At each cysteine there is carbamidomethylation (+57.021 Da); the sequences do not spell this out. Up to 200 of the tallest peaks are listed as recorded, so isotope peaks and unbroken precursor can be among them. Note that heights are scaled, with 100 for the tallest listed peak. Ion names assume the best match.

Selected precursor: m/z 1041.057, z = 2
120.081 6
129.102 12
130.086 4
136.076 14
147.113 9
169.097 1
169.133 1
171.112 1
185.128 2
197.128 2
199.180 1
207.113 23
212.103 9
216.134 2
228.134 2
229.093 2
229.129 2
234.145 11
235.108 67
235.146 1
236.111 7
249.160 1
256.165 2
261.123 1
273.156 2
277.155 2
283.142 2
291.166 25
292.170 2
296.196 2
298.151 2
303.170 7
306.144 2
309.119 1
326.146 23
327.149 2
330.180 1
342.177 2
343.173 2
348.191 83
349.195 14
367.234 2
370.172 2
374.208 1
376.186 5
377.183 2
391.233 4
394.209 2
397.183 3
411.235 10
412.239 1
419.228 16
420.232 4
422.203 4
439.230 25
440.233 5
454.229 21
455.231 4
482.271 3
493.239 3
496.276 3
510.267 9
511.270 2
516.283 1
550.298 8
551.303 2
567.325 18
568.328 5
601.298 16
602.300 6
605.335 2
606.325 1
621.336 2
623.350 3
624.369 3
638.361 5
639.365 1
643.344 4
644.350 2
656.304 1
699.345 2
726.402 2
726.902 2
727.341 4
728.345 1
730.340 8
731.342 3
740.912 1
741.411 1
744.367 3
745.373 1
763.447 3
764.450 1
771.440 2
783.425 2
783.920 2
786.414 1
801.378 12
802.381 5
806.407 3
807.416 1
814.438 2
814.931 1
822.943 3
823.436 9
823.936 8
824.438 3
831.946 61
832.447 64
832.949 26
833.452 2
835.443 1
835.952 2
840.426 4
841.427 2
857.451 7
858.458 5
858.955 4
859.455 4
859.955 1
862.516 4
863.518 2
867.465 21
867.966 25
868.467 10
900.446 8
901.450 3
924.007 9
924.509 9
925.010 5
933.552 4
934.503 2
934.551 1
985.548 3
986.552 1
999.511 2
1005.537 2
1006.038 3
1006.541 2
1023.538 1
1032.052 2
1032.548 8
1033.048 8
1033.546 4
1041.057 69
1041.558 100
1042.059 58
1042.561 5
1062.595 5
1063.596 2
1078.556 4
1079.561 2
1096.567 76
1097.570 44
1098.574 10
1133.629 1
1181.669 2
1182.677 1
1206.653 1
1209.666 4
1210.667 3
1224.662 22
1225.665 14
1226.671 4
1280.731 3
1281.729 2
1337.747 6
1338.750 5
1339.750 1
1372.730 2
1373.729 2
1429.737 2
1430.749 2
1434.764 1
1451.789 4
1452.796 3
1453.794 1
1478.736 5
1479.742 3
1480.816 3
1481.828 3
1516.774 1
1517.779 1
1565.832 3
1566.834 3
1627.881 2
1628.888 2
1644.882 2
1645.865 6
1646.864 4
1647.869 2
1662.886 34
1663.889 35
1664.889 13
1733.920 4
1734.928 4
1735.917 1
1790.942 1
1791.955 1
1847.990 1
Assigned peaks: imm. F 120.081 | y1-18 129.102 | y1-17 130.086 | imm. Y 136.076 | y1 147.113 | AP internal 169.097 | PV-28 internal 169.133 | VA internal 171.112 | LA internal 185.128 | PV internal 197.128 | a2 207.113 | PN internal 212.103 | y2-18 216.134 | NL internal 228.134 | NN internal 229.093 | y2 234.145 | b2 235.108 | y2 isotope 235.146 | b2 isotope 236.111 | YL-28 internal 249.160 | y3-18 273.156 | YL internal 277.155 | APN internal 283.142 | y3 291.166 | y3 isotope 292.170 | PVV internal 296.196 | PNN internal 326.146 | PNN internal isotope 327.149 | b3-18 330.180 | NNL internal 342.177 | b3 348.191 | b3 isotope 349.195 | PVVA internal 367.234 | a4 391.233 | APNN internal 397.183 | b4 419.228 | b4 isotope 420.232 | PNNL internal 439.230 | PNNL internal isotope 440.233 | y4 454.229 | y4 isotope 455.231 | PVVAE internal 496.276 | b5 516.283 | PNNLK internal 567.325 | PNNLK internal isotope 568.328 | y5 601.298 | y5 isotope 602.300 | PVVAEF internal 643.344 | PVVAEF internal isotope 644.350 | y13^2+ 726.402 | y13^2+ isotope 726.902 | b7-17 727.341 | b7-17 isotope 728.345 | y6 730.340 | y6 isotope 731.342 | b14^2+ 740.912 | b14^2+ isotope 741.411 | b7 744.367 | b7 isotope 745.373 | y14^2+ 783.425 | y14^2+ isotope 783.920 | y7 801.378 | y7 isotope 802.381 | b15^2+ 814.438 | y15-18^2+ 822.943 | y15-17^2+ 823.436 | y15-17^2+ isotope 823.936 | y15-17^2+ 2nd isotope 824.438 | y15^2+ 831.946 | y15^2+ isotope 832.447 | y15^2+ 2nd isotope 832.949 | y15^2+ 3rd isotope 833.452 | b8-17 840.426 | b8-17 isotope 841.427 | b8 857.451 | b8 isotope 858.458 | b8 2nd isotope 859.455 | y16^2+ 867.465 | y16^2+ isotope 867.966 | y16^2+ 2nd isotope 868.467 | y8 900.446 | y8 isotope 901.450 | y17^2+ 924.007 | y17^2+ isotope 924.509 | y17^2+ 2nd isotope 925.010 | b9 985.548 | b9 isotope 986.552 | y9 999.511 | y18^2+ 1005.537 | y18^2+ isotope 1006.038 | y18^2+ 2nd isotope 1006.541 | precursor-18^2+ 1032.052 | precursor-17^2+ 1032.548 | precursor-17^2+ isotope 1033.048 | precursor-17^2+ 2nd isotope 1033.546 | precursor^2+ 1041.057 | precursor^2+ isotope 1041.558 | precursor^2+ 2nd isotope 1042.059 | precursor^2+ 3rd isotope 1042.561 | y10-18 1078.556 | y10-18 isotope 1079.561 | y10 1096.567 | y10 isotope 1097.570 | y10 2nd isotope 1098.574 | b11 1181.669 | b11 isotope 1182.677 | y11-18 1206.653 | y11 1224.662 | y11 isotope 1225.665 | y11 2nd isotope 1226.671 | b12 1280.731 | b12 isotope 1281.729 | y12 1337.747 | y12 isotope 1338.750 | y12 2nd isotope 1339.750 | y13-17 1434.764 | y13 1451.789 | y13 isotope 1452.796 | y13 2nd isotope 1453.794 | b14 1480.816 | b14 isotope 1481.828 | y14 1565.832 | y14 isotope 1566.834 | b15 1627.881 | b15 isotope 1628.888 | y15-18 1644.882 | y15-17 1645.865 | y15-17 isotope 1646.864 | y15-17 2nd isotope 1647.869 | y15 1662.886 | y15 isotope 1663.889 | y15 2nd isotope 1664.889 | y16 1733.920 | y16 isotope 1734.928 | y16 2nd isotope 1735.917 | b16 1790.942 | b16 isotope 1791.955
Likeliest peptide: AYLAPNNLKPVVAEFYGSK
Chance of being right: 99%
Next best: none
PTMs: none; Molecular formula: C98H149N23O27; Monoisotopic mass: 2080.0993 Da; Share of listed intensity explained: 89%; Backbone bonds with an ion: 18 of 18; Precursor neutral mass: 2080.099 Da; Order taken from the database: none

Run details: Material from Homo sapiens was analysed. Method used for fragmentation: HCD.